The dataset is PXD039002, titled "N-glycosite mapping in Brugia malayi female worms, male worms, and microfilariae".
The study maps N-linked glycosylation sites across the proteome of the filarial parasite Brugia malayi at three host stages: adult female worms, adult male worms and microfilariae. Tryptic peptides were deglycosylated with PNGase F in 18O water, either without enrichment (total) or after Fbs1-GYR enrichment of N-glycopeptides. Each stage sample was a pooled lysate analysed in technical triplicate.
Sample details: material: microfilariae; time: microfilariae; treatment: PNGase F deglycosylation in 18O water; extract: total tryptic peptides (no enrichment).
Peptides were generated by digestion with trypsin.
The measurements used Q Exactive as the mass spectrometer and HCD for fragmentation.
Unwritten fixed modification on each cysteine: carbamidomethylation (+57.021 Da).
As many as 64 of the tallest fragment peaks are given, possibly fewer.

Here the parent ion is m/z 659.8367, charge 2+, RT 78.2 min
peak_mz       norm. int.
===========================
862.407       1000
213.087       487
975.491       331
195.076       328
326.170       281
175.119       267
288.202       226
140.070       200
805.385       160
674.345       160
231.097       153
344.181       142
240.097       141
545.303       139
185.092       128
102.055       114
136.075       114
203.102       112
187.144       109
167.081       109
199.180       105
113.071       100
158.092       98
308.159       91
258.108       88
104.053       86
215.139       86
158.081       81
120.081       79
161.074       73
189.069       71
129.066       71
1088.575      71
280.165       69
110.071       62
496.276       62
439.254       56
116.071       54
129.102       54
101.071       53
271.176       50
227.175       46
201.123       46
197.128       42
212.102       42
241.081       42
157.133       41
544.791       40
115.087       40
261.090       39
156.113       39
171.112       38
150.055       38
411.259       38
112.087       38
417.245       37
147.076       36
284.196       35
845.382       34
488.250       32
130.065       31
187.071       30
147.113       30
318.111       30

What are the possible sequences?
ETLLGMEQELR
Match confidence: confident, 99%
Other contenders: none close

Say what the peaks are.
101.071 [imm Q] | 102.055 [a1] | 104.053 [imm M] | 112.087 [imm R-NH3] | 158.092 [y1-NH3] | 161.074 [internal GM-CO] | 171.112 [internal LG] | 175.119 [y1] | 187.144 [internal TL-CO] | 189.069 [internal GM] | 197.128 [internal TL-H2O] | 199.180 [internal LL-CO] | 203.102 [a2] | 213.087 [b2-H2O] | 215.139 [internal TL] | 227.175 [internal LL] | 231.097 [b2] | 240.097 [internal EQ-H2O] | 258.108 [internal EQ] | 261.090 [internal ME] | 271.176 [y2-NH3] | 284.196 [internal LLG] | 288.202 [y2] | 318.111 [internal GME] | 326.170 [b3-H2O] | 344.181 [b3] | 417.245 [y3] | 439.254 [b4-H2O] | 488.250 [y8++] | 496.276 [b5-H2O] | 544.791 [y9++] | 545.303 [y4] | 674.345 [y5] | 805.385 [y6] | 845.382 [y7-NH3] | 862.407 [y7] | 975.491 [y8] | 1088.575 [y9]

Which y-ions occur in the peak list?
y1, y2, y3, y4, y5, y6, y7, y8 and y9.

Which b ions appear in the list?
b2 and b3.

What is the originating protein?
UTP--glucose-1-phosphate uridylyltransferase (Bm13963, A0A1I9G4L1), residues 61 to 71.